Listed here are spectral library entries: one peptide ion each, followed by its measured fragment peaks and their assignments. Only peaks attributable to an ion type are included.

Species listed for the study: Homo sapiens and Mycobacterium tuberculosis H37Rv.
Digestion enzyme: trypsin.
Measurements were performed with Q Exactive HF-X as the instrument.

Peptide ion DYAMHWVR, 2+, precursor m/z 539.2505
(110.071 | 25) (imm(H))
(136.075 | 100) (imm(Y))
(159.091 | 11) (imm(W))
(175.119 | 30) (y1)
(251.102 | 62) (a2)
(274.187 | 9) (y2)
(279.097 | 30) (b2)
(299.166 | 20) (y4²⁺)
(350.134 | 11) (b3)
(364.686 | 7) (y5²⁺)
(400.204 | 7) (y6²⁺)
(460.265 | 22) (y3)
(597.325 | 32) (y4)
(728.366 | 26) (y5)
(799.402 | 33) (y6)
How sure: 99%